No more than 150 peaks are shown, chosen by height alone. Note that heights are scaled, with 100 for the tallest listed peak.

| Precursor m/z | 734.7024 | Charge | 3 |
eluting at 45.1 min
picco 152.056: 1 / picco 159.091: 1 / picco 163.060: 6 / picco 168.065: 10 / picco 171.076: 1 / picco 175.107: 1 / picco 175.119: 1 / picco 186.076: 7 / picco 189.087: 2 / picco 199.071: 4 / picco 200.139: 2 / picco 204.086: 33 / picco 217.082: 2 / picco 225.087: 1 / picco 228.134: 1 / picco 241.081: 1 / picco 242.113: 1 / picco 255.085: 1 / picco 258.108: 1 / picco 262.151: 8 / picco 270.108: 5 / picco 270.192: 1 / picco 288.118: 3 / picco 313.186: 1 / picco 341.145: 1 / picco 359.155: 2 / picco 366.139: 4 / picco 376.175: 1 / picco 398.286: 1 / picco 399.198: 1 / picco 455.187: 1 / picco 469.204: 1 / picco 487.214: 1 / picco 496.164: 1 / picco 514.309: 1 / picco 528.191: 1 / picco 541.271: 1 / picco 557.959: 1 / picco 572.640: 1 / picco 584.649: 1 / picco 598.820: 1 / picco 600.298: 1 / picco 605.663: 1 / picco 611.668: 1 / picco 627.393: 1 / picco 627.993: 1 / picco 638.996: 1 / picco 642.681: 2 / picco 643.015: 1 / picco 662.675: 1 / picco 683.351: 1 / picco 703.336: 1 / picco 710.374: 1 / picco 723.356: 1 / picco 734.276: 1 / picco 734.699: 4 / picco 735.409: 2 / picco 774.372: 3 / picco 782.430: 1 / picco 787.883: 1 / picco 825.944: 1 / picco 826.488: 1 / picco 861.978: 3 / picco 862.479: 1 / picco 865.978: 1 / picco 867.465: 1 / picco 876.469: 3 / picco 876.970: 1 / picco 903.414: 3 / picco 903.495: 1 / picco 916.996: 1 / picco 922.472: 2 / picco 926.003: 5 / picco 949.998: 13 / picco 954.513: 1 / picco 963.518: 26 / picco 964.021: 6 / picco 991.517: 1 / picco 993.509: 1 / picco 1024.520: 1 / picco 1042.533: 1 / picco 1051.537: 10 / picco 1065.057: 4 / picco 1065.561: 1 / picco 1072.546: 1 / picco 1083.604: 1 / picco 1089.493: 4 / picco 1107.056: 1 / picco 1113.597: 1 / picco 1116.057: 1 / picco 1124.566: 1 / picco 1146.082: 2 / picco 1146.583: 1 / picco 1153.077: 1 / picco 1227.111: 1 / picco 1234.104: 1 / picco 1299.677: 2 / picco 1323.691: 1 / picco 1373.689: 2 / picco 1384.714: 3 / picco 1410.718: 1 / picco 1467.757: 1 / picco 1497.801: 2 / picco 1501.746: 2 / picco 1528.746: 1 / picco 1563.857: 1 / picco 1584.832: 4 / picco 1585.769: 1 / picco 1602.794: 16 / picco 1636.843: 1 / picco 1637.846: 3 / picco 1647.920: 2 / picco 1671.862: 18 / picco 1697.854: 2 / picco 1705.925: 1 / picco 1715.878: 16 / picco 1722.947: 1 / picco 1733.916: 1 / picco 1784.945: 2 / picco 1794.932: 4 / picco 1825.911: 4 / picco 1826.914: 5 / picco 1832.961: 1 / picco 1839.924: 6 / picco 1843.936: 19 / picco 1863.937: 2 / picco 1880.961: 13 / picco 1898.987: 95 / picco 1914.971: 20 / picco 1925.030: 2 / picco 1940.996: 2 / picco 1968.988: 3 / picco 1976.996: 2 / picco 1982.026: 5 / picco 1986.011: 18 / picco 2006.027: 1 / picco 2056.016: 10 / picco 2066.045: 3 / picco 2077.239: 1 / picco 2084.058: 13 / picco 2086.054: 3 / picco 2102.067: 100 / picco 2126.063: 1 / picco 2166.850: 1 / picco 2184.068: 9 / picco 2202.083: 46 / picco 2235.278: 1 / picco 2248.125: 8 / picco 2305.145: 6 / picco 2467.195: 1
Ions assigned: 703.336 y6, 774.372 y7 +A, 903.414 y8 +E, 1089.493 y9 +W, 1373.689 y11 +RK, 1501.746 y12 +Q, 1602.794 y13 +T, 1715.878 y14 +I, 1843.936 y15 +Q, 922.472 y15 2+, 1914.971 y16 +A, 638.996 y16 3+, 1986.011 y17 +A, 993.509 y17 2+, 662.675 y17 3+, 217.082 b2 +DT, 288.118 b3 +A, 359.155 b4 +A, 487.214 b5 +Q, 600.298 b6 +I, 1113.597 b10, 1299.677 b11 +W, 2056.016 b18, 258.108 y2-H2O, 1585.769 y13-NH3, 1697.854 y14-H2O, 1825.911 y15-H2O, 1826.914 y15-NH3, 1968.988 y17-NH3, 199.071 b2-H2O, 270.108 b3-H2O, 341.145 b4-H2O, 469.204 b5-H2O, 1410.718 b12-H2O, 189.087 a2, 734.699 p 3+, 2202.083 p, 313.186 internal-AQI, 514.309 internal-TQRK, 159.091 W immonium
Candidates, best first:
- DTAAQITQRKWEAAREAEQ - 0.99
Chemical formula: C92H148N30O33; Error: +1.3 ppm; Backbone bonds with an ion: 12 of 18; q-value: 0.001; Protein match: HLA class I histocompatibility antigen, B alpha chain (HLA-B, P01889); Residues: 161-179; Protein's organism: Homo sapiens; Order taken from the database: D1-T2, R9-K10, A14-E18

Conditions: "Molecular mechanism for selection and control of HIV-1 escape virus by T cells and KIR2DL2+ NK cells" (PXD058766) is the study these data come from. The study covers Homo sapiens and Human immunodeficiency virus 1. Sample details: strain: CD4.221-C*12:02; material: B lymphoblastoid cells; treatment: HIV-1 NL4-3 infection; genotype: virus wild type; time: 3 days post infection; extract: HLA class I peptides (W6/32 immunoprecipitation); fraction: odd fraction pool. Enzyme field: none; sample not digested. Acquisition was done on Q Exactive HF.